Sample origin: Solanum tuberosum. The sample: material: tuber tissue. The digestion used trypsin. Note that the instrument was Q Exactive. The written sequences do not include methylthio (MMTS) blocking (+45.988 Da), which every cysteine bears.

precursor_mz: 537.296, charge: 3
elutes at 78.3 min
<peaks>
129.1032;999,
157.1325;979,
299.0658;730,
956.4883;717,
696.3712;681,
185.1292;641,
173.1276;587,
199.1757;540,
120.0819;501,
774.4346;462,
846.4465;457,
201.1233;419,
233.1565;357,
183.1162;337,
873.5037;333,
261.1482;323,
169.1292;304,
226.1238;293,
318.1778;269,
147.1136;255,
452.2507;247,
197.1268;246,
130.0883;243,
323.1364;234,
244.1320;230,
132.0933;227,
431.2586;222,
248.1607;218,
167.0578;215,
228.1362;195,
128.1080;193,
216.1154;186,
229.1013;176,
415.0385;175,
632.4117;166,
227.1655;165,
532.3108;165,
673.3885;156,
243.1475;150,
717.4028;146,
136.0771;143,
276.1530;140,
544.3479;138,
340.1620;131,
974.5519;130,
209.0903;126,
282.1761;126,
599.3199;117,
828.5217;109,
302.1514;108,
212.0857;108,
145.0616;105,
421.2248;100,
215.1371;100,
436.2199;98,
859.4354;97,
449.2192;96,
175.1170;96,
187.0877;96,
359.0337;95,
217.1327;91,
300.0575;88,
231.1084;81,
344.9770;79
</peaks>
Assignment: LALNNKPYPFGFTK
How sure: confident
Matched intensity: 36%
Precursor neutral mass: 1608.866 Da
Fragment matches: [(120.0819, "immonium F"), (129.1032, "y1-H2O"), (130.0883, "y1-NH3"), (136.0771, "immonium Y"), (147.1136, "y1"), (157.1325, "a2"), (185.1292, "b2"), (248.1607, "y2"), (302.1514, "int. PFG"), (449.2192, "int. PFGF"), (452.2507, "y4"), (599.3199, "y5"), (696.3712, "y6"), (859.4354, "y7"), (956.4883, "y8")]